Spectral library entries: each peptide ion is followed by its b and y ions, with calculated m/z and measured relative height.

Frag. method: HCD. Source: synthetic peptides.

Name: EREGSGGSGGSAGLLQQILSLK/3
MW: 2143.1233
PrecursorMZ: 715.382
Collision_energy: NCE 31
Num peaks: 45
147.1128 38 y1
260.1969 20 y2
286.1510 6 b2
347.2289 100 y3
380.6646 2 b8++
409.1754 4 b9++
415.1936 5 b3
437.6861 5 b10++
460.3130 50 y4
471.8028 11 y8++
481.2021 13 b11++
516.7207 7 b12++
528.3448 2 y9++
545.2314 29 b13++
556.8555 1 y10++
559.2471 5 b5
573.3970 30 y5
592.3741 1 y11++
601.7734 18 b14++
616.2686 5 b6
658.3155 8 b15++
673.2900 10 b7
701.4556 46 y6
722.3448 7 b16++
760.3220 13 b8
786.3741 17 b17++
817.3435 11 b9
829.5142 76 y7
842.9161 7 b18++
874.3649 19 b10
899.4581 1 b19++
942.5983 71 y8
942.9741 5 b20++
961.3970 20 b11
1032.4341 17 b12
1055.6823 12 y9
1089.4556 65 b13
1112.7037 40 y10
1183.7408 7 y11
1202.5397 35 b14
1270.7729 2 y12
1315.6237 13 b15
1327.7944 1 y13
1443.6823 4 b16
1571.7408 2 b17

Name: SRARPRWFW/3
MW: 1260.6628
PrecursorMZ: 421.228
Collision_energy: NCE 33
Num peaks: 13
205.0972 99 y1
236.1430 66 b4++
244.1404 19 b2
315.1775 10 b3
352.1656 29 y2
362.7199 73 b6++
455.7596 15 b7++
471.2786 7 b4
474.2536 9 y6++
509.7721 100 y7++
529.2938 80 b8++
568.3314 7 b5
791.3987 53 y5

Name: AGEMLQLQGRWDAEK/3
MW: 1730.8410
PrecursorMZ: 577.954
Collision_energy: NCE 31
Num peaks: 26
129.0659 37 b2
147.1128 25 y1
258.1085 56 b3
276.1554 9 y2
347.1925 25 y3
389.1489 8 b4
431.2143 11 y7++
462.2195 4 y4
495.2436 14 y8++
502.2330 4 b5
551.7856 41 y9++
615.8149 65 y10++
630.2916 1 b6
648.2988 4 y5
672.3569 100 y11++
728.8537 1 b13++
737.8772 77 y12++
743.3756 1 b7
802.3985 22 y13++
804.3999 1 y6
830.9092 41 y14++
861.4213 17 y7
928.4557 1 b9
989.4799 17 y8
1102.5640 20 y9
1230.6226 6 y10